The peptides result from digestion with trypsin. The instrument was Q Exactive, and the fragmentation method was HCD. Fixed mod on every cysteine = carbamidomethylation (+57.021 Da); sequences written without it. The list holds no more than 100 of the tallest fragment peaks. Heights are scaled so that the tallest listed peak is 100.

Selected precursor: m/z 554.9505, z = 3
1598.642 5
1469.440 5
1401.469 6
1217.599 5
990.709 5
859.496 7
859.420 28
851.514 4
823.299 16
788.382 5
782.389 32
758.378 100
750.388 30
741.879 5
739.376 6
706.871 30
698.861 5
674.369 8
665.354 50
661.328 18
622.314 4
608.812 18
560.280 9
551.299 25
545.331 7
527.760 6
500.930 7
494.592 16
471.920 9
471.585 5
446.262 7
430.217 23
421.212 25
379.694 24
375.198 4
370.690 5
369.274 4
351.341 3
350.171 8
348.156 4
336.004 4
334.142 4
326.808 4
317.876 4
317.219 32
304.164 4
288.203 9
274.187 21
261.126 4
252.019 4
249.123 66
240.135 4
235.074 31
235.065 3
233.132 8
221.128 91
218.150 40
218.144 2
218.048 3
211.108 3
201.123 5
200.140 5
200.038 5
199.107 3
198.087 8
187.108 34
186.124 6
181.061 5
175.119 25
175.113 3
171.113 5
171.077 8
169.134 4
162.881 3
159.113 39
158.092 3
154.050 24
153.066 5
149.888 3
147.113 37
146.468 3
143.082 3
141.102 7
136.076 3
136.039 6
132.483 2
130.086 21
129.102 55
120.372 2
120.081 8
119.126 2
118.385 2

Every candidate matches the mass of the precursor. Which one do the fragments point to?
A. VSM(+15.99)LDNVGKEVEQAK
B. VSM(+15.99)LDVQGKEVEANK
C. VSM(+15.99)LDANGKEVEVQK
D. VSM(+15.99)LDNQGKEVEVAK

D - VSM(+15.99)LDNQGKEVEVAK.

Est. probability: 0.99
Peak assignments: y1-H2O+ (129.10), y1-NH3+ (130.09), y1+ (147.11), y3++ (159.11), b2+ (187.11), y2-H2O+ (200.14), y2-NH3+ (201.12), y2+ (218.15), y3+ (317.22), b3+ (334.14), y4+ (446.26), y5+ (545.33), y10++ (551.30), y11++ (608.81), y12++ (665.35), y6+ (674.37), y14-CH4SO++ (750.39), y14++ (782.39), y8+ (859.50)